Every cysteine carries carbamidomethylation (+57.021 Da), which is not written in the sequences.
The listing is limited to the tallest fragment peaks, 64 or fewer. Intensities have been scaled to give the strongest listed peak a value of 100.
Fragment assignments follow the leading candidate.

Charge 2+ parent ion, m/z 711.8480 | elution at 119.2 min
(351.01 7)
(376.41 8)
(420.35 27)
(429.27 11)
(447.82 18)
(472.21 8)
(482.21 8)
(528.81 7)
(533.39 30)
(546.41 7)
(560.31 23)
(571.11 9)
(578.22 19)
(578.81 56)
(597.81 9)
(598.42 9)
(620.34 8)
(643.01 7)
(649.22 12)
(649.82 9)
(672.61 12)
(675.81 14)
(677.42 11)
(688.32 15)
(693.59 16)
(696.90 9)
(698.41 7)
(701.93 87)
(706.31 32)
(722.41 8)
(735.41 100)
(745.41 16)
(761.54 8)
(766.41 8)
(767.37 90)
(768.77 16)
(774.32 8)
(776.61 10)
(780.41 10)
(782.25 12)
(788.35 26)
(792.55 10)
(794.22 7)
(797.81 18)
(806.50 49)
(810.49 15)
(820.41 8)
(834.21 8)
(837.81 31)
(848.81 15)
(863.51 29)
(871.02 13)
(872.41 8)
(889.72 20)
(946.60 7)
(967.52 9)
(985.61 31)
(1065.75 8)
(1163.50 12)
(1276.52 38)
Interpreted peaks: y6 735.41, y7 806.50, b12 1276.52, y4 533.39, y8 863.51, y3 420.35, b5 560.31, b7 688.32, b11 1163.50, b4 429.27, y11 2+ 597.81, b9-H2O 872.41, y5 620.34, y10 1065.75
Match: DLEAMGADSICIK
Estimated probability: 0.99
Modified residues: only the fixed ones; Mass error: +19.9 ppm; Share of listed intensity explained: 32%; Cleavages seen: 11 of 12; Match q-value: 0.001; Source protein: Pyruvate carboxylase (DSCW_37250, A0A5K7Z5M5)

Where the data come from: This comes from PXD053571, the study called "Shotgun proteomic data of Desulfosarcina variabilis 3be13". Sample: Desulfosarcina variabilis str. Montpellier. The sample: strain: 3be13; material: cell pellet. Proteins were cut into peptides with trypsin. Measurements were performed with Bruker Daltonics amaZon series as the instrument. Fragments were measured at unit resolution, so match them within 0.5 m/z.